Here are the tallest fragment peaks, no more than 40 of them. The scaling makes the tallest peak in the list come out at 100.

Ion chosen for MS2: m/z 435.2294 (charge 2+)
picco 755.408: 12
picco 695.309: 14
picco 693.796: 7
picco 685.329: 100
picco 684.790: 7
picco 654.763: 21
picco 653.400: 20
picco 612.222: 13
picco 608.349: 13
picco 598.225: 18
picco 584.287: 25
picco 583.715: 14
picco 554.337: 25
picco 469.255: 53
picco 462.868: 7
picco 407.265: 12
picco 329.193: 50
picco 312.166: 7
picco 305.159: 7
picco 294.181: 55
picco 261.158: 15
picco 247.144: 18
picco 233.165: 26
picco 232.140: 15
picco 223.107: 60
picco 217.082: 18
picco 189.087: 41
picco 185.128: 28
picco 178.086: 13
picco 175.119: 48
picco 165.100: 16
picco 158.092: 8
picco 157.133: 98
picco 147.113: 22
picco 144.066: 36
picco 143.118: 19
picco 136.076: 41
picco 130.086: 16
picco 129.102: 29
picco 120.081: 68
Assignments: {"175.119": "y1", "469.255": "y3", "584.287": "y4", "685.329": "y5", "185.128": "b2", "158.092": "y1-NH3", "305.159": "y2-NH3", "157.133": "a2", "120.081": "immonium F"}
First choice: ALTDFFR (0.98)
Modified residues: none; Elemental formula: C41H60N10O11; Error: -0.1 ppm; Explained intensity: 39%; Backbone bonds with an ion: 4 of 6; Source protein: Grancalcin (GCA, P28676); Taxon: Homo sapiens; Observed mass: 868.444 Da; Order taken from the database: A1-L2

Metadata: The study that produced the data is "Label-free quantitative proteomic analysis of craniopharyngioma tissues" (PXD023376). Biological source: Homo sapiens. The sample: material: tumor tissue; clinical group: adamantinomatous craniopharyngioma. Protein digestion was performed with trypsin. Fragment spectra were generated by HCD and measured on Q Exactive Plus.